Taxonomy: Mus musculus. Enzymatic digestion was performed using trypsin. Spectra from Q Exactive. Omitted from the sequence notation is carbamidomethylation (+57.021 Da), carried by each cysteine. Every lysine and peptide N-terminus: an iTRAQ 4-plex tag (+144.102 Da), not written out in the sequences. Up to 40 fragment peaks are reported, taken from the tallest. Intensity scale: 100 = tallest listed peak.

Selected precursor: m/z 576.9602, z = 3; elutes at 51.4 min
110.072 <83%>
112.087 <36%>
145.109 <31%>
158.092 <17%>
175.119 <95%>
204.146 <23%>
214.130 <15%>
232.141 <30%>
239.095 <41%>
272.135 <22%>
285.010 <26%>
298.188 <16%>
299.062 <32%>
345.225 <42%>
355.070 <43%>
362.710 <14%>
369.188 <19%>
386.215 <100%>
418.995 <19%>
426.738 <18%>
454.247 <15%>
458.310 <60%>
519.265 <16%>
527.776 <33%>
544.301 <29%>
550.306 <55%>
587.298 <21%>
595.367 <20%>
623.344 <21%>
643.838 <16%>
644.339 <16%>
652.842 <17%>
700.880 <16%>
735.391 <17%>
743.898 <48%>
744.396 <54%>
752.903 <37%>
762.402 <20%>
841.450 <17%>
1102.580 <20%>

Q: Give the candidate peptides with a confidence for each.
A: SLLHEQPRGT[Phospho]PNR (confidence 99%)

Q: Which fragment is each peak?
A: {"175.119": "y1", "386.215": "y3", "232.141": "b1", "345.225": "b2", "458.310": "b3", "595.367": "b4", "298.188": "b4++", "362.710": "b5++", "426.738": "b6++", "158.092": "y1-NH3", "272.135": "y2-NH3", "369.188": "y3-NH3", "454.247": "y8-H3PO4++", "587.298": "y10-H3PO4++", "643.838": "y11-H3PO4++", "623.344": "b10-H3PO4++", "204.146": "a1", "544.301": "precursor-H3PO4+++", "214.130": "int. RG", "110.072": "imm H", "112.087": "imm R-NH3", "145.109": "cleaved tag", "644.339": "y11-H3PO4++ isotope"}